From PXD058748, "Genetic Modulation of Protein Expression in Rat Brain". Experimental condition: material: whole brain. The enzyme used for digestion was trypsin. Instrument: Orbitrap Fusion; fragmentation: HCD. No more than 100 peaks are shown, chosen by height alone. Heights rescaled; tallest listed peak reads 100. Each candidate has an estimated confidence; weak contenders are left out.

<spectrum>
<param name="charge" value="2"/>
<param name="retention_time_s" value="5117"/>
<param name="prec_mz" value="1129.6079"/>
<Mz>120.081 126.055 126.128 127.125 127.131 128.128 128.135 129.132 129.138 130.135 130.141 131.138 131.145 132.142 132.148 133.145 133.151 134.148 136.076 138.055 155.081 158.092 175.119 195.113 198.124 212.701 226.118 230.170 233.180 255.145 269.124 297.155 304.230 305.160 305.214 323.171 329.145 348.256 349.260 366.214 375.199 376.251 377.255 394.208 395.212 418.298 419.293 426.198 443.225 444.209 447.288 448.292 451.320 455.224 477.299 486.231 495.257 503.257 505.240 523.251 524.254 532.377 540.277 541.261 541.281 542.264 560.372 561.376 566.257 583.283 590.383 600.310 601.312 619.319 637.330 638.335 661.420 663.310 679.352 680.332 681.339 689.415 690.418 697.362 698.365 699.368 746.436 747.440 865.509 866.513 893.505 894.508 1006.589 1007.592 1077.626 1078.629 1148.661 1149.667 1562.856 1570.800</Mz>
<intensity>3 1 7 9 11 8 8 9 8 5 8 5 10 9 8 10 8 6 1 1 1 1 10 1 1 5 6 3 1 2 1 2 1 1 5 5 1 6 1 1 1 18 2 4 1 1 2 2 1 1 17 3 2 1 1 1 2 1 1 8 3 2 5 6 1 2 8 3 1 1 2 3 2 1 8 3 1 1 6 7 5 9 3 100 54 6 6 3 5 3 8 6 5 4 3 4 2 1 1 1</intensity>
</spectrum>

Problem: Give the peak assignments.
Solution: 120.081 = imm F, 126.128 = reporter, 127.125 = reporter, 127.131 = reporter, 128.128 = reporter, 128.135 = reporter, 129.132 = reporter, 129.138 = reporter, 130.135 = reporter, 130.141 = reporter, 131.138 = reporter, 131.145 = reporter, 132.142 = reporter, 132.148 = reporter, 133.145 = reporter, 133.151 = reporter, 134.148 = reporter, 158.092 = y(1)-NH3, 175.119 = y(1), 195.113 = int(PP), 198.124 = int(PQ-CO), 226.118 = int(PQ), 297.155 = int(PQA), 305.214 = intact tag, 323.171 = int(PPQ), 329.145 = int(QAE), 348.256 = a(1), 349.260 = a(1) iso1, 375.199 = y(3), 376.251 = b(1), 377.255 = b(1) iso1, 394.208 = int(PPQA), 395.212 = int(PPQA) iso1, 419.293 = a(2), 426.198 = int(PQAE), 447.288 = b(2), 448.292 = b(2) iso1, 486.231 = y(4)-NH3, 503.257 = y(4), 523.251 = int(PPQAE), 524.254 = int(PPQAE) iso1, 532.377 = a(3), 560.372 = b(3), 561.376 = b(3) iso1, 583.283 = y(5)-NH3, 600.310 = y(5), 601.312 = y(5) iso1, 661.420 = a(4), 679.352 = y(6)-H2O, 680.332 = y(6)-NH3, 681.339 = y(6)-NH3 iso1, 689.415 = b(4), 690.418 = b(4) iso1, 697.362 = y(6), 698.365 = y(6) iso1, 699.368 = y(6) iso2, 746.436 = b(5), 747.440 = b(5) iso1, 865.509 = a(6), 866.513 = a(6) iso1, 893.505 = b(6), 894.508 = b(6) iso1, 1006.589 = b(7), 1007.592 = b(7) iso1, 1077.626 = b(8), 1078.629 = b(8) iso1, 1148.661 = b(9), 1149.667 = b(9) iso1

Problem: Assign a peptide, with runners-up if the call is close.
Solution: [TMTpro]-AALEGFLAALQGDPPQAER (prob. 0.99)

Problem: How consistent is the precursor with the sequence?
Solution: theoretical_mz=1129.6086; error=-0.7 ppm.

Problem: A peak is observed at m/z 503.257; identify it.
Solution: The ion at m/z 503.257 is y(4), corresponding to the last 4 residues (QAER), charge 1+.

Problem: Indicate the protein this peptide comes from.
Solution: Amyloid beta precursor like protein 1 (Aplp1, A6J9X4), residues 394 to 412.

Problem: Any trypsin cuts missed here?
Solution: Count: 0.